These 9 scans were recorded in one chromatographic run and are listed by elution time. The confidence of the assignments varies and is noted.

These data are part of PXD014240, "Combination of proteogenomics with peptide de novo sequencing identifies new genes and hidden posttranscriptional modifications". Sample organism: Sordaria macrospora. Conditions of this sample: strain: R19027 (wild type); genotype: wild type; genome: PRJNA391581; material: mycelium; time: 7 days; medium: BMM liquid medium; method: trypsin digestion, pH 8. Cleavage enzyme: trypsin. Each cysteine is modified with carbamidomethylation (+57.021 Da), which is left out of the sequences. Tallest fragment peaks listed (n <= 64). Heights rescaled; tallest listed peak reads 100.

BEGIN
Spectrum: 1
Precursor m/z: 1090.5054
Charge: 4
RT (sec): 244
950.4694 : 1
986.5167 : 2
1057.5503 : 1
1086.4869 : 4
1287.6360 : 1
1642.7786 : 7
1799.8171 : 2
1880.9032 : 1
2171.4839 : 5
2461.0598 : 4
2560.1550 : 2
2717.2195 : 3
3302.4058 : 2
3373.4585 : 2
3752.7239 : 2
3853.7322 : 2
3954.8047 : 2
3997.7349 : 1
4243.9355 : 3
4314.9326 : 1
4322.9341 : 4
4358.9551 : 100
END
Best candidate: unknown

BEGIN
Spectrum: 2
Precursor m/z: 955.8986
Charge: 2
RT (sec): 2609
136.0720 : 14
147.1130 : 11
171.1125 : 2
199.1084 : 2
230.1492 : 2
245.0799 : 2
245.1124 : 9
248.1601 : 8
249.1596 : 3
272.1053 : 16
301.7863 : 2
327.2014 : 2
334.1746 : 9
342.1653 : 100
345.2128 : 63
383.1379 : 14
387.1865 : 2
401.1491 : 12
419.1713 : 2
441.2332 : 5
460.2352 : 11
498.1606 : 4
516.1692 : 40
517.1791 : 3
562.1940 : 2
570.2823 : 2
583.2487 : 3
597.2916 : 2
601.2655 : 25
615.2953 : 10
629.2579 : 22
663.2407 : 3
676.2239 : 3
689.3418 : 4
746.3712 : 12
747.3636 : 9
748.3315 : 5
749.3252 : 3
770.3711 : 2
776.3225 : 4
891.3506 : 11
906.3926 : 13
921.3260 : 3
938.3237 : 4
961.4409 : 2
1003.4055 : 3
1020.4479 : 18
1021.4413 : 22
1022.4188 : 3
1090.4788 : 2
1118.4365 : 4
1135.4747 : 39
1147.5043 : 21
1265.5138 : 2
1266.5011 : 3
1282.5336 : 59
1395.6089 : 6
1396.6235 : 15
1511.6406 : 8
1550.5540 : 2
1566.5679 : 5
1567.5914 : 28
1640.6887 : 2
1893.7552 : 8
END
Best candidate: no peptide assigned

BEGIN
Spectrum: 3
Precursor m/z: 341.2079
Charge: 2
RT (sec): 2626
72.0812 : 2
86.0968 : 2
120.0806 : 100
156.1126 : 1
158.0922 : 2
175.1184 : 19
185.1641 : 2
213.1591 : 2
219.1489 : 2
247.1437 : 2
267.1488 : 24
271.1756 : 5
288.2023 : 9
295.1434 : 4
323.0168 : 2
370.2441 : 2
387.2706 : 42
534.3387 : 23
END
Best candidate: unidentified

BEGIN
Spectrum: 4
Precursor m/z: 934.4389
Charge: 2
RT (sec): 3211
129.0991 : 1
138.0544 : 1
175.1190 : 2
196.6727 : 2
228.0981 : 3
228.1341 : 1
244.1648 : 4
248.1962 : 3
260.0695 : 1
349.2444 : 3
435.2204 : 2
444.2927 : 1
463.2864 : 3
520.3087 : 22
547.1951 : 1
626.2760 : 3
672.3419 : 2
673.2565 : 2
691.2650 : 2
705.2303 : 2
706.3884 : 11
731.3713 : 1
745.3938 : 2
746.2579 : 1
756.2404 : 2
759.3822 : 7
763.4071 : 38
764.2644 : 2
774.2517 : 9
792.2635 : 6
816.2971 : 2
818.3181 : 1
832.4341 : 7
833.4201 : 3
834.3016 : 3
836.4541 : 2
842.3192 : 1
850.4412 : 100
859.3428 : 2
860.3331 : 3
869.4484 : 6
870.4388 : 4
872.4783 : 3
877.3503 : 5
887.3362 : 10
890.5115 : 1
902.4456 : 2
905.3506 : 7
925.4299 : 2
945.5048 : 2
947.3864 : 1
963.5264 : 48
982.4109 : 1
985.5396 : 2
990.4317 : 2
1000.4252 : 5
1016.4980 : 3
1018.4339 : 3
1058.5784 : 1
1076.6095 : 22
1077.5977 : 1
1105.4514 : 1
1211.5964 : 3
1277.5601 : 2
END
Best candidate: not identified

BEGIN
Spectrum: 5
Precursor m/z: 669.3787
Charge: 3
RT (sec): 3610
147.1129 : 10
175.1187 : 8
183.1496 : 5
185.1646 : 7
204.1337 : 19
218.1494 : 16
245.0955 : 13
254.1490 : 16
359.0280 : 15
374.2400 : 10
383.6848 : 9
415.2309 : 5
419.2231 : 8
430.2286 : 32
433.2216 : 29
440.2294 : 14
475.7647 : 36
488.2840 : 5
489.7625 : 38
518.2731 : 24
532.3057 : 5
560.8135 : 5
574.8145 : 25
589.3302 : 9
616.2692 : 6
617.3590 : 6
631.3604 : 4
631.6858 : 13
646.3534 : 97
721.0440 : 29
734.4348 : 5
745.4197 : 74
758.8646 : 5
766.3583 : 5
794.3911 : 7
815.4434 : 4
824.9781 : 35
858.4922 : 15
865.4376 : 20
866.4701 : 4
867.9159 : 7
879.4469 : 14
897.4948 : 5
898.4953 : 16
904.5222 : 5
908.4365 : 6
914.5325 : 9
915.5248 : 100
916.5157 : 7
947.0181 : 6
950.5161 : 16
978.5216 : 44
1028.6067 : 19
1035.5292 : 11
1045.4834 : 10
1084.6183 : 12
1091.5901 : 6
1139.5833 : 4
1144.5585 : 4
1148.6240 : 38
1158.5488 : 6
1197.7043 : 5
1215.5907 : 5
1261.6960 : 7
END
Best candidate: no peptide assigned

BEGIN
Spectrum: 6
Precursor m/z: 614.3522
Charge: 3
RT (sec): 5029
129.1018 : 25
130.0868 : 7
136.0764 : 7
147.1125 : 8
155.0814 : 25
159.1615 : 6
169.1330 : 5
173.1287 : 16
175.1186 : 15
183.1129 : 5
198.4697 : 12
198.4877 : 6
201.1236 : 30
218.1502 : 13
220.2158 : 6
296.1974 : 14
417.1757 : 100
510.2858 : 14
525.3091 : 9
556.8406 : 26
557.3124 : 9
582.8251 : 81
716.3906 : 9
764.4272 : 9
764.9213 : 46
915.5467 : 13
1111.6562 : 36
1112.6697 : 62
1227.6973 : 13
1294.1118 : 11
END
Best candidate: ISLPGFDPVEVEKLVAK (confidence 90%)
PTMs: none
From protein: Branched-chain-amino-acid aminotransferase (SMACR_05595, A0A8S8ZEV9)
Fragment matches:
129.1018 y(1)-H2O
130.0868 y(1)-NH3
147.1125 y(1)
173.1287 a(2)
183.1129 b(2)-H2O
201.1236 b(2)
218.1502 y(2)
296.1974 b(3)-H2O
417.1757 PGFD internal
764.4272 y(14)^2+
915.5467 y(8)
1111.6562 y(10)

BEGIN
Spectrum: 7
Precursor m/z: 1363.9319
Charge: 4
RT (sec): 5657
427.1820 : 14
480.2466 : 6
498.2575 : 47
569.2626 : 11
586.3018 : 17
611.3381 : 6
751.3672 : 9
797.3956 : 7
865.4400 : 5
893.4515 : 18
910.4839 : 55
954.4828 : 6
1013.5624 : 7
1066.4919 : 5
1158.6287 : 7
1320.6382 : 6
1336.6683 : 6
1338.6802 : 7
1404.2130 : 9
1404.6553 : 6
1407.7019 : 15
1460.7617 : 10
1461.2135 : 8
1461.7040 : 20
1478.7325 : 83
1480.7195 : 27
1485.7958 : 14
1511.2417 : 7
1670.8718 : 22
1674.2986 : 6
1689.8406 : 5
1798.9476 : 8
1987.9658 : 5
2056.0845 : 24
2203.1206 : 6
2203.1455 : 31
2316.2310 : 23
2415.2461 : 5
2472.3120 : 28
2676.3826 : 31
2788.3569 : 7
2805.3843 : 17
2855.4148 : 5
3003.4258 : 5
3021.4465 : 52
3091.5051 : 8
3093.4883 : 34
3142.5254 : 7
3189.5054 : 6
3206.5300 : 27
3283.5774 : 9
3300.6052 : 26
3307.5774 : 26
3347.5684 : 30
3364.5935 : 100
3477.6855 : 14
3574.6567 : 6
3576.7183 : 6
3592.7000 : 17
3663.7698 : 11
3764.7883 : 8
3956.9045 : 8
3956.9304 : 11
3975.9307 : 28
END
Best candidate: no reliable match

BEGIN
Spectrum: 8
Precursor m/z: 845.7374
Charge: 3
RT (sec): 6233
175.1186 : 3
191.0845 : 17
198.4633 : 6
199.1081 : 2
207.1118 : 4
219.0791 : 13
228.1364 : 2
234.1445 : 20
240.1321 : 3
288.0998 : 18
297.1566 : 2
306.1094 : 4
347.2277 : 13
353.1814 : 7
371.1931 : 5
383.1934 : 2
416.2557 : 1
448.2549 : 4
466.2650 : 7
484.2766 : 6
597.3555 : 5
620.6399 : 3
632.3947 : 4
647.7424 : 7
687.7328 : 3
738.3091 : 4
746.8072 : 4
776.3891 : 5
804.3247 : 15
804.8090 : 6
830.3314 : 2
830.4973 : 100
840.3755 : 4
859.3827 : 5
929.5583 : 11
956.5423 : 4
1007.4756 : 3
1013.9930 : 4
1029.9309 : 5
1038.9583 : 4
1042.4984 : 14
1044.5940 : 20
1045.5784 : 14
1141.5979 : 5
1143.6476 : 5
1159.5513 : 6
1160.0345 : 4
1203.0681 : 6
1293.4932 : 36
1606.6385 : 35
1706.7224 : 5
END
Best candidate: not identified

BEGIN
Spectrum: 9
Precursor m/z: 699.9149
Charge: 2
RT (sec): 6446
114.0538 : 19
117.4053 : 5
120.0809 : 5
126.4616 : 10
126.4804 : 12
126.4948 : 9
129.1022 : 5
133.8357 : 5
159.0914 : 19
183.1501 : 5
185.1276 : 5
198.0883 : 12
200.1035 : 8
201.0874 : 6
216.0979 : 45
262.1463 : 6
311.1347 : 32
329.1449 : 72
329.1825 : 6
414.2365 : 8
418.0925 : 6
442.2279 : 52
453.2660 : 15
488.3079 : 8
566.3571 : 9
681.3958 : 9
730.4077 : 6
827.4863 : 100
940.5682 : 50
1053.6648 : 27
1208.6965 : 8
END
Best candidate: unassigned